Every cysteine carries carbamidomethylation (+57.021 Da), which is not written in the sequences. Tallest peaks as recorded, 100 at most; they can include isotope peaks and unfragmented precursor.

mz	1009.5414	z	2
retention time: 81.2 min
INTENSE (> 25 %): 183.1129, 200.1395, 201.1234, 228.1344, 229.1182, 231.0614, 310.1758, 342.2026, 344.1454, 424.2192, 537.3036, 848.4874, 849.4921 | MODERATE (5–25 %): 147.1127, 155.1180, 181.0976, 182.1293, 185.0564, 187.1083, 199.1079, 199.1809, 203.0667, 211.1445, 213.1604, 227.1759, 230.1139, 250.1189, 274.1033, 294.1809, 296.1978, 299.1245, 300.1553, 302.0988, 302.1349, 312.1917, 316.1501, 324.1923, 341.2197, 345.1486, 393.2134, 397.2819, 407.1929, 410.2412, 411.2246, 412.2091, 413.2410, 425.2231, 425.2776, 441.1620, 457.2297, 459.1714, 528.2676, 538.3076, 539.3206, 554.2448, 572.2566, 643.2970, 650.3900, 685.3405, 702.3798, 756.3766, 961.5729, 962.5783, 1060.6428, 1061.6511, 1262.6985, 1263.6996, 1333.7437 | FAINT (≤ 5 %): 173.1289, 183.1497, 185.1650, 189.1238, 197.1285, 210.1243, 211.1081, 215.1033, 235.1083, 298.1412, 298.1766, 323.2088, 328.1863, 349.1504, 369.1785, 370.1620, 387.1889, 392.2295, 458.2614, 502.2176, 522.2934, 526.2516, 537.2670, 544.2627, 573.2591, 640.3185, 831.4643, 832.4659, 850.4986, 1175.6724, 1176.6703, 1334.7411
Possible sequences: {"DDLLDLASDVLPTILNYK": 0.99}
Modifications: none; Elemental formula: C91H148N20O31; Theoretical neutral mass: 2017.0619 Da; Backbone bonds with an ion: 15 of 17; Source protein: Phosphoserine aminotransferase (serC, A0AAW4AWH7); Position in protein: 230-247; Species: Vibrio anguillarum; Residues the ladder does not order: P12-T13
Ion assignments:
147.11  y1
181.10  internal-PT-H2O
183.15  internal-LP-CO
185.17  internal-VL-CO
187.11  internal-DV-CO
199.11  internal-PT
199.18  internal-LL-CO
200.14  internal-LN-CO
201.12  internal-DL-CO
203.07  a2
211.14  internal-LP
213.16  internal-VL
215.10  internal-DV
227.18  internal-LL
228.13  internal-LN
229.12  internal-DL
231.06  b2
274.10  internal-ASD
294.18  internal-LPT-H2O
300.16  internal-DLA
302.13  internal-SDV
310.18  y2
312.19  internal-LPT
316.15  a3
328.19  internal-DVL
341.22  internal-ILN
342.20  internal-DLL
344.15  b3
345.15  b3 iso1
387.19  internal-DLAS
407.19  y3-NH3
413.24  internal-LDLA
424.22  y3
425.22  y3 iso1
425.28  internal-LPTI
457.23  b4
537.30  y4
538.31  y4 iso1
539.32  internal-PTILN
544.26  a5
554.24  b5-H2O
572.26  b5
573.26  b5 iso1
650.39  y5
685.34  b6
702.38  internal-PTILNY
756.38  b7
831.46  y7-NH3
832.47  y7-NH3 iso1
848.49  y7
849.49  y7 iso1
850.50  y7 iso2
961.57  y8
962.58  y8 iso1
1060.64  y9
1061.65  y9 iso1
1175.67  y10
1176.67  y10 iso1
1262.70  y11
1263.70  y11 iso1
1333.74  y12
1334.74  y12 iso1

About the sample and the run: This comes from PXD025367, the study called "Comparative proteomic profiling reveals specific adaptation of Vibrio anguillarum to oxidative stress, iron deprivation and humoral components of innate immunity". Organism: Vibrio anguillarum. Cultures in LB with 2% salt (LBs20) at 25°C harvested at several OD600 values or grown in M9va with salmon serum; pellet and secretome separated, bead homogenization, TCA precipitation, trypsin digestion, nanoLC-MS/MS on Ultimate 3000 with Q Exactive. Peptides were generated by digestion with trypsin. Acquisition details: instrument Q Exactive, fragmentation HCD.